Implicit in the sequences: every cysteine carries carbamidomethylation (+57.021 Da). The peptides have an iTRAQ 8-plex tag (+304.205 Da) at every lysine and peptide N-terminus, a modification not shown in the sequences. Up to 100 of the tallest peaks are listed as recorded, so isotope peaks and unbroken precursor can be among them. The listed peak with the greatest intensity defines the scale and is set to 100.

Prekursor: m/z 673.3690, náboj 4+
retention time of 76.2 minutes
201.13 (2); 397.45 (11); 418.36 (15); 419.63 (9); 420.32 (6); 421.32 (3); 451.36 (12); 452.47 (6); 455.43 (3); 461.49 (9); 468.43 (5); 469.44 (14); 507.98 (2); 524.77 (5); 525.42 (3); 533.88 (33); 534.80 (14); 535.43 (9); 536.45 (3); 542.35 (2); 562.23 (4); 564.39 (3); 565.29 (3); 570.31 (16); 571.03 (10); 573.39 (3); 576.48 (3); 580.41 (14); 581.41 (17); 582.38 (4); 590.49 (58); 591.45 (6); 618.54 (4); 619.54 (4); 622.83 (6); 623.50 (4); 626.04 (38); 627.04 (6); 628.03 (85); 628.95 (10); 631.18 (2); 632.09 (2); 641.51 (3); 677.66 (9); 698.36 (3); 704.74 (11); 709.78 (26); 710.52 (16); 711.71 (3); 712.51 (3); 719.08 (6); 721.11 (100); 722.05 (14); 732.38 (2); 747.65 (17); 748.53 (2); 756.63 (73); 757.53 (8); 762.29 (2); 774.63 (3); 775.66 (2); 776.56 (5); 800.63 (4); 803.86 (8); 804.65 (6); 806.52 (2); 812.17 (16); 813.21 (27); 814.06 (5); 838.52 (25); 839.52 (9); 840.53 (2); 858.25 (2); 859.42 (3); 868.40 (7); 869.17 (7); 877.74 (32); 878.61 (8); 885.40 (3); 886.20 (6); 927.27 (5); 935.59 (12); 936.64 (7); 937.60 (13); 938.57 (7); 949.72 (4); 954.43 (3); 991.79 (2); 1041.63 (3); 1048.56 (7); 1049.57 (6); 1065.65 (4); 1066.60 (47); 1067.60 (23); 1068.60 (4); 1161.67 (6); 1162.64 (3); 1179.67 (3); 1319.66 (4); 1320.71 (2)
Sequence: LYQEVEIASVDAFQGREK (near certain, 99%)
Theoretical neutral mass: 2689.4537 Da
Share of listed intensity explained: 66%
Residues the ladder does not order: Q3-E4, G15-R16
Peak identities: 397.45 = y4^2, 418.36 = b1, 451.36 = y1, 461.49 = y5^2, 469.44 = b5^2, 533.88 = b6^2, 570.31 = y7^2, 580.41 = y2, 581.41 = b2, 582.38 = b2 M+1, 590.49 = b7^2, 626.04 = b8^2, 628.03 = y8^2, 677.66 = y9^2, 721.11 = y10^2, 747.65 = y11-H2O^2, 756.63 = y11^2, 812.17 = b12^2, 813.21 = y12^2, 838.52 = b4, 839.52 = b4 M+1, 877.74 = y13^2, 937.60 = b5, 938.57 = b5 M+1, 1066.60 = b6, 1067.60 = b6 M+1, 1161.67 = b7-H2O, 1179.67 = b7

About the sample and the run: The sample was taken from Rattus rattus. Recorded for this sample: material: INS-1E insulinoma cells; strain: INS-1E. Enzymatic digestion was performed using trypsin. For these measurements the instrument was LTQ Orbitrap Velos and fragmentation was done by CID. Low-resolution MS/MS; allow 0.5 m/z on fragment masses.